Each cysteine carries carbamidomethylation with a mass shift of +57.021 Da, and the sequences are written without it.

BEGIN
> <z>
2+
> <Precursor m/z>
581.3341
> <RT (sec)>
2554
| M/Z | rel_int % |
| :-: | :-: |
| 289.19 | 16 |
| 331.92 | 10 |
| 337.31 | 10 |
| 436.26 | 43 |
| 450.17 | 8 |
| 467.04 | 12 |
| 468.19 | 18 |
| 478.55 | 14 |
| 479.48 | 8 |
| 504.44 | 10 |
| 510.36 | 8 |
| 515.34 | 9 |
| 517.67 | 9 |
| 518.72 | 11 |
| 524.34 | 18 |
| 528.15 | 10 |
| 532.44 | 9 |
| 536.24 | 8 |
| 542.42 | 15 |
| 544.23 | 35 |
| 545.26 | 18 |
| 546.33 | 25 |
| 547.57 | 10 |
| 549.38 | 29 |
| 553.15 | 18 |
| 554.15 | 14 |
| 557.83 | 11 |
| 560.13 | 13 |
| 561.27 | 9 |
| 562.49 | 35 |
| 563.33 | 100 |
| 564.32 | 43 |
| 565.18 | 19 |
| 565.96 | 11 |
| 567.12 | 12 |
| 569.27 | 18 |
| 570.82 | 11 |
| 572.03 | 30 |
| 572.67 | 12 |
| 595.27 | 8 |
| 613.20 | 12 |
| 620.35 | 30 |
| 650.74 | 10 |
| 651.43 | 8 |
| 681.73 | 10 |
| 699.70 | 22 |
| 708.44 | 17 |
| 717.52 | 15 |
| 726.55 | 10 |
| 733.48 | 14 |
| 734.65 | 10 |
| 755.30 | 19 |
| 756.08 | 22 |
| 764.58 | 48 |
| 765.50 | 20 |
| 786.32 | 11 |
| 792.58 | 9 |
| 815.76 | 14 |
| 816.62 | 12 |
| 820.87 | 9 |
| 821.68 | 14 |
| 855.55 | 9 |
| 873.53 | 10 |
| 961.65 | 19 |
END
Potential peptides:
- TVDLLALFGGR	confident
Modifications: none | Calculated monoisotopic mass: 1160.6554 Da | Error: -1.5 ppm | Share of listed intensity explained: 24% | Cleavages seen: 6 of 10 | From protein: Rhomboid protease 1 (E2IBS7) | Organism: Mycobacterium tuberculosis | Measured neutral mass: 1160.654 Da | Stretches of unproven order: T1-V2, D3-L4, G9-R11
Peaks accounted for: 289.19 y3+; 436.26 y4+; 524.34 b5-H2O+; 542.42 b5+; 549.38 y5+; 572.03 precursor-H2O++; 620.35 y6+; 708.44 b7-H2O+; 726.55 b7+; 733.48 y7+; 855.55 b8-H2O+; 873.53 b8+; 961.65 y9+

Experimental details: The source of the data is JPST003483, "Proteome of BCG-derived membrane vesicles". Species: Mycobacterium tuberculosis variant bovis BCG. Sample conditions: strain: BCG; material: membrane vesicles; extract: SDS-PAGE in-gel tryptic digest. Peptides were generated by digestion with trypsin. Analysis was carried out on LTQ Orbitrap Velos Pro. Fragment masses are of low resolution, good to about 0.5 m/z.